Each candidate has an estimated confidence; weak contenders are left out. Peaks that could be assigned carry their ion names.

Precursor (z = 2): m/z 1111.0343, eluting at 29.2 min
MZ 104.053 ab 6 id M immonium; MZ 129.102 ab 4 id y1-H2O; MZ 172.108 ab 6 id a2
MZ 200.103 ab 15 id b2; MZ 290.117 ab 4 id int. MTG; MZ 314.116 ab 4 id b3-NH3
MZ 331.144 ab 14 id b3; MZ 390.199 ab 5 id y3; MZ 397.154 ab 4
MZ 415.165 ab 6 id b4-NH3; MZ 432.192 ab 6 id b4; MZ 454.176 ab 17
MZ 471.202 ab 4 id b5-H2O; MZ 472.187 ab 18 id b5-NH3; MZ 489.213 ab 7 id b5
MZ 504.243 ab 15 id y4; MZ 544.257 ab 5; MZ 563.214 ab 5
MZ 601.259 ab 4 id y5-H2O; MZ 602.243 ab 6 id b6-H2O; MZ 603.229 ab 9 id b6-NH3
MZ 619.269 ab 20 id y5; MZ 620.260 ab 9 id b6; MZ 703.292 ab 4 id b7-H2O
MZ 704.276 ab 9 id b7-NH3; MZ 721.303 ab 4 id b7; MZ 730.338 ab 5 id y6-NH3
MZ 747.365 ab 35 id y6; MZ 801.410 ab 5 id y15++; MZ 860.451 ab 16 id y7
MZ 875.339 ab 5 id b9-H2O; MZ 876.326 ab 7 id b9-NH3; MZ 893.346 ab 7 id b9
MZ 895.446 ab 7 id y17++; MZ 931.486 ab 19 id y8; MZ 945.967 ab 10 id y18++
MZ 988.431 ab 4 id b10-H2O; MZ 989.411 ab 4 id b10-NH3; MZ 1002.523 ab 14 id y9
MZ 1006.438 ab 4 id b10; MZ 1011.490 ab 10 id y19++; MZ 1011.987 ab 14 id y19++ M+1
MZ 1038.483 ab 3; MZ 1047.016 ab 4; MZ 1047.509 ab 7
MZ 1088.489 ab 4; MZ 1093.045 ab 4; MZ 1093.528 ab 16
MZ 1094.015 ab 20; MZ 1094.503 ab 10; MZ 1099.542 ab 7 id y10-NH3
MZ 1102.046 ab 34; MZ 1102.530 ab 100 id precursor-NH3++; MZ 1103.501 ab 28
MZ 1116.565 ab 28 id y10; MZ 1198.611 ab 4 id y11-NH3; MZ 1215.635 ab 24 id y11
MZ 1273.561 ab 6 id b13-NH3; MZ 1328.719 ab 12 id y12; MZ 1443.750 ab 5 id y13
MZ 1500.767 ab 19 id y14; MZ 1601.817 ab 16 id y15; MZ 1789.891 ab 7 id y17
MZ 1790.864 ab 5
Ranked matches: {"QAMTGMTGDIVNAAIKDNNEK": "very high"}
PTMs: none
Formula: C90H153N27O34S2
Mass error: +1.2 ppm
Explained intensity: 78%
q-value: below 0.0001
Precursor neutral mass: 2220.054 Da
Stretches of unproven order: Q1-A2, N19-K21

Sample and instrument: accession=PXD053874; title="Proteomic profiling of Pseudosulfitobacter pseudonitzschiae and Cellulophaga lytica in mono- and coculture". The study covers Cellulophaga lytica and Pseudosulfitobacter pseudonitzschiae. Experimental condition: material: cells from agar colonies; medium: RMAR agar (1.2% agar). The protein sample was treated with trypsin for digestion. Measured on Orbitrap Exploris 480 (HCD).